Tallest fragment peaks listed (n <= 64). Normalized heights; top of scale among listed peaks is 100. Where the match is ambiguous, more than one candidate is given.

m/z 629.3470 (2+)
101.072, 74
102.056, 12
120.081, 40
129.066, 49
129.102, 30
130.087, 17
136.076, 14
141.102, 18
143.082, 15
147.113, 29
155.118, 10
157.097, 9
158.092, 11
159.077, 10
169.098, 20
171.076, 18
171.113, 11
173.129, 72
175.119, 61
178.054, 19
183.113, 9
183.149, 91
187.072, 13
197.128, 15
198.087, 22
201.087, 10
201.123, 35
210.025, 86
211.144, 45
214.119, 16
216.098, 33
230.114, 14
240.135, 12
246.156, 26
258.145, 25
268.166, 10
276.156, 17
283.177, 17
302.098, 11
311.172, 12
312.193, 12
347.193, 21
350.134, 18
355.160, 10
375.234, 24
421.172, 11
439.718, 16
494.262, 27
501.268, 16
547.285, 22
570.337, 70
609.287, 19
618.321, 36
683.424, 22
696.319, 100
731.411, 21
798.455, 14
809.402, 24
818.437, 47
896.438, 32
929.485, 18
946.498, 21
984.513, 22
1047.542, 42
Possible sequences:
- PLTQSLAGDTVR [secure, 99%]
PTMs: none | Elemental formula: C53H92N16O19 | Calculated mass: 1256.6725 Da | Precursor error: +5.5 ppm | Intensity explained: 29% | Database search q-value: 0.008 | Protein: Homoserine dehydrogenase (MSMEG_4957, A0R221) | Residues: 141-152 | Neutral mass: 1256.679 Da | Order taken from the database: P1-L2, G8-D9, T10-V11
Peak assignments:
imm Q: 101.07
y_1-17: 158.09
y_1: 175.12
a_2: 183.15
b_2: 211.14
b_3: 312.19
y_3: 375.23
y_5: 547.29
y_6: 618.32
y_7: 731.41
y_8: 818.44
y_9: 946.50
y_10: 1047.54

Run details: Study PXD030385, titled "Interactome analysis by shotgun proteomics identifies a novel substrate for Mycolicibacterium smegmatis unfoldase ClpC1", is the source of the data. The biological material was derived from Mycolicibacterium smegmatis MC2 155. Recorded for this sample: strain: MC2155; treatment: anti-FLAG co-immunoprecipitation. Protein digestion was performed with trypsin. What were the spectra measured on? Q Exactive.